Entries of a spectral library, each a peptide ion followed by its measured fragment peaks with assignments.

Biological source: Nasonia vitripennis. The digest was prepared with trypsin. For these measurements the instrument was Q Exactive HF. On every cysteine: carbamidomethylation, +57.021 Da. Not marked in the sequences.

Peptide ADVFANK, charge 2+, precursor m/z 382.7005
70.07	87	?
72.08	999	immonium V
74.06	53	?
84.04	39	?
84.08	200	immonium K-NH3
86.10	392	?
87.06	48	immonium N
110.07	43	?
115.09	96	?
120.08	162	immonium F
129.10	477	y1-H2O
130.09	109	y1-NH3
136.08	85	?
141.07	386	?
143.08	57	?
145.10	42	?
147.11	201	y1
159.08	349	a2
175.12	55	?
187.07	393	b2
187.11	71	?
191.12	24	int. FA-CO
219.11	44	int. FA
219.15	84	int. VF-CO
226.12	94	?
240.13	67	y4^2
244.13	91	y2-NH3
247.14	73	int. VF
258.14	24	a3
261.16	298	y2
286.14	51	b3
289.67	39	y5^2
315.17	43	y3-NH3
332.19	350	y3
333.15	53	int. FAN
334.14	39	?
479.26	503	y4
503.28	33	?
578.33	207	y5
693.35	39	y6
Probability: 99%

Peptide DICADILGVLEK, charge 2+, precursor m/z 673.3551
104.05	42	?
120.08	224	?
129.10	145	y1-H2O
130.09	56	y1-NH3
133.04	433	immonium C(cam)
136.08	65	?
141.10	48	?
147.11	138	y1
173.13	38	?
199.18	40	?
201.12	999	a2
204.08	148	int. CA-CO
229.12	198	b2
232.07	140	int. CA
243.13	41	int. LE
246.14	46	?
258.14	52	y2-H2O
276.15	78	y2
298.14	90	?
347.10	286	int. CAD
369.17	48	?
389.15	147	b3
389.24	204	y3
399.22	52	int. DILG
432.19	65	a4
460.18	78	b4
488.31	55	y4
498.29	41	?
545.33	307	y5
550.29	40	y10-H2O^2
559.30	49	y10^2
569.33	40	?
575.21	58	b5
658.41	301	y6
688.29	40	b6
729.36	46	?
771.50	162	y7
886.52	385	y8
957.56	354	y9
1117.59	343	y10
Probability: 99%

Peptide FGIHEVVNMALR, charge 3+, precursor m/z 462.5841
102.05	71	immonium E
104.05	110	immonium M
110.07	162	immonium H
120.08	723	immonium F
129.10	183	?
136.08	123	?
143.12	72	?
147.11	102	?
167.05	93	?
173.13	81	?
175.12	268	y1
199.18	244	?
201.12	78	?
227.17	77	?
267.11	59	int. HE
288.20	160	y2
305.18	70	?
319.67	61	?
328.18	187	?
341.02	133	?
355.07	91	?
359.03	999	?
359.24	318	y3
377.72	62	?
429.09	572	?
437.21	58	int. GIHE
445.12	103	?
455.24	57	b4
490.28	223	y4
536.28	59	?
584.28	169	b5
587.29	113	y5-NH3
604.32	376	y5
615.29	68	?
655.35	60	a6
683.35	207	b6
686.37	75	y6-NH3
696.37	142	?
703.39	79	y6
782.41	65	b7
Probability: 99%